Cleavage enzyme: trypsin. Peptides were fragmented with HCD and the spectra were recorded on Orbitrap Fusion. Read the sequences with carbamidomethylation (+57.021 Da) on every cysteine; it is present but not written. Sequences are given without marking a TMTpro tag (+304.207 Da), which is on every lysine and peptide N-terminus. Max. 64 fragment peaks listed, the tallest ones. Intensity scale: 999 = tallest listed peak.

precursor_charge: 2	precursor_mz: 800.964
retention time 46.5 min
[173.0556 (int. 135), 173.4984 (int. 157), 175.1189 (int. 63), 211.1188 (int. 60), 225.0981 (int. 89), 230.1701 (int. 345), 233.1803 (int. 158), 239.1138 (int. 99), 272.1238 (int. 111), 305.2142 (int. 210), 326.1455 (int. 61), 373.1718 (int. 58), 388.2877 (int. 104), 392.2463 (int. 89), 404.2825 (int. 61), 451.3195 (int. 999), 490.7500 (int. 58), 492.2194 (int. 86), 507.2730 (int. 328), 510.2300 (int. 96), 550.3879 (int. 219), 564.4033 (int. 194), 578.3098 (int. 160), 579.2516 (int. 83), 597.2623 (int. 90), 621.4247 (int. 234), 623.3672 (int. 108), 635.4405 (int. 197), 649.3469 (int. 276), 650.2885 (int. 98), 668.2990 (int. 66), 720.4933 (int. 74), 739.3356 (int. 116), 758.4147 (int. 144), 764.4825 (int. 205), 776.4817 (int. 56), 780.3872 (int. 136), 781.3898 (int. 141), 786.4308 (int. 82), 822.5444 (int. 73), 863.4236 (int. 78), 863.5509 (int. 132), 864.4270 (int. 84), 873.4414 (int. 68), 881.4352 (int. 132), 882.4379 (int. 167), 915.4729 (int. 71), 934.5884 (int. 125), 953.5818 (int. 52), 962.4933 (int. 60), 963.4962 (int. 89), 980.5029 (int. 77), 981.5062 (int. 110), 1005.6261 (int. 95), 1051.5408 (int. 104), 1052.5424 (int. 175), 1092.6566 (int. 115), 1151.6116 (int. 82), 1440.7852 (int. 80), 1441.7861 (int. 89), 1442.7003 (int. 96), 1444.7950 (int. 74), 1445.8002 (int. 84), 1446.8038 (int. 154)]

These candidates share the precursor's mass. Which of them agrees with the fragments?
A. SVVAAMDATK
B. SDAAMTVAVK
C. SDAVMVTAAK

It's B: SDAAMTVAVK. Matched b and y fragment ions: 2 for A, 12 for B and 4 for C.

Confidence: confident
Fragment annotation: y1 +K 451.3195, y2 +V 550.3879, y3 +A 621.4247, y4 +V 720.4933, b1 +S 392.2463, b2 +D 507.2730, b3 +A 578.3098, b4 +A 649.3469, b5 +M 780.3872, b6 +T 881.4352, b7 +V 980.5029, b8 +A 1051.5408, b6-H2O 863.4236, b7-H2O 962.4933, cleaved tag 305.2142, b6-H2O iso1 864.4270